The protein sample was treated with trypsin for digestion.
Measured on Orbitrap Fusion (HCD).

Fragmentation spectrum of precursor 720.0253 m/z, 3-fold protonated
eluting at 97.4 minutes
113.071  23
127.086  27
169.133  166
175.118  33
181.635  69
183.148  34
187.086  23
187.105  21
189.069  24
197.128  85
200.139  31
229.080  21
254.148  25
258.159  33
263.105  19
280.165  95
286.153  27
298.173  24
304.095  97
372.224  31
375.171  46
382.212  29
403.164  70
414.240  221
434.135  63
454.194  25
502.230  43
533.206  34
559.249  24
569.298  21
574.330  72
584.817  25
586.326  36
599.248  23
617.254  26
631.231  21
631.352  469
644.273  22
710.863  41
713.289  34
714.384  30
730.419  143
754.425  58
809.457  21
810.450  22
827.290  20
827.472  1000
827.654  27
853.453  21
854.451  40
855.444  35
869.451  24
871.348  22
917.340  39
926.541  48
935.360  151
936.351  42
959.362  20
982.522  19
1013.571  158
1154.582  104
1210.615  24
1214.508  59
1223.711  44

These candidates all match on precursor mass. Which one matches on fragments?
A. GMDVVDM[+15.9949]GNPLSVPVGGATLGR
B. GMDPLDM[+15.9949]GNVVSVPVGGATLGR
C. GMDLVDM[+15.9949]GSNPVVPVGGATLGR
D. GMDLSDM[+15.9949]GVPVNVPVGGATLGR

A - GMDVVDM[+15.9949]GNPLSVPVGGATLGR.

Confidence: secure
Matched peaks: y9 = 827.472, y7 = 631.352, y9^2 = 414.240, int VP-CO = 169.133, y11 = 1013.571, b9 = 935.360, y8 = 730.419, b3 = 304.095, int PLS-H2O = 280.165, int VP = 197.128, y6 = 574.330, b4 = 403.164, int DM[+15.9949]GN = 434.135, b12-H2O = 1214.508, y10 = 926.541, a4 = 375.171, y13 = 1223.711, b5 = 502.230, b9-H2O = 917.340, y1 = 175.118, b6 = 617.254, int PVG = 254.148, y18-H2O^2 = 869.451, b2 = 189.069, int PLS = 298.173, b6-H2O = 599.248, y9-NH3 = 810.450, y9-H2O = 809.457